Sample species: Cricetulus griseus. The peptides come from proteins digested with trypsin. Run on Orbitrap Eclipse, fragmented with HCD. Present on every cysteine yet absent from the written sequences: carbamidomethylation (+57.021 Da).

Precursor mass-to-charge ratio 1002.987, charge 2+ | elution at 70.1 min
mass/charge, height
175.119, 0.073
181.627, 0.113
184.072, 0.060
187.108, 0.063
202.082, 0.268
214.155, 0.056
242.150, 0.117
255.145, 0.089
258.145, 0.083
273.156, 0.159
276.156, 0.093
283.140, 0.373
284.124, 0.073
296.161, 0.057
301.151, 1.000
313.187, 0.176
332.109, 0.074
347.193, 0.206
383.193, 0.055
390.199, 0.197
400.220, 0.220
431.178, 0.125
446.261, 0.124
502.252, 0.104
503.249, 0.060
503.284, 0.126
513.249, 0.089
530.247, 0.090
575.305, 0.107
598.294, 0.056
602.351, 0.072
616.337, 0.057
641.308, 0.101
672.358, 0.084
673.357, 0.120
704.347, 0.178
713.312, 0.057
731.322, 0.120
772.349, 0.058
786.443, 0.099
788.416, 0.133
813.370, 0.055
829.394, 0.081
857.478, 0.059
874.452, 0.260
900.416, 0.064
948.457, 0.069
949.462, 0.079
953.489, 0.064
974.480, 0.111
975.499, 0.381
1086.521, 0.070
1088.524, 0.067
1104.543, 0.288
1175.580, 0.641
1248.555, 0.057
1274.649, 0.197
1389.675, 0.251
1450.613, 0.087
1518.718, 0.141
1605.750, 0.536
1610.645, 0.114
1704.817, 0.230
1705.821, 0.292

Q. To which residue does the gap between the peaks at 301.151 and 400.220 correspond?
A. Difference 99.069, in line with valine (V) (residue mass 99.068).

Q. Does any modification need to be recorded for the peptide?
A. None.

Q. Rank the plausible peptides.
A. NSVVSEDVAETGIEEVAEK, 0.99

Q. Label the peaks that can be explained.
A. y2 at 276.156, y3 at 347.193, y4 at 446.261, y5 at 575.305, y6 at 704.347, y8 at 874.452, y9 at 975.499, y10 at 1104.543, y11 at 1175.580, y12 at 1274.649, y13 at 1389.675, y14 at 1518.718, y15 at 1605.750, y16 at 1704.817, b2 at 202.082, b3 at 301.151, b4 at 400.220, b7 at 731.322, y2-H2O at 258.145, b2-H2O at 184.072, b3-H2O at 283.140, b3-NH3 at 284.124, b4-NH3 at 383.193, b7-H2O at 713.312, b8-NH3 at 813.370, a3 at 273.156, SV internal at 187.108, SED internal at 332.109, VSED internal at 431.178, y16 iso1 at 1705.821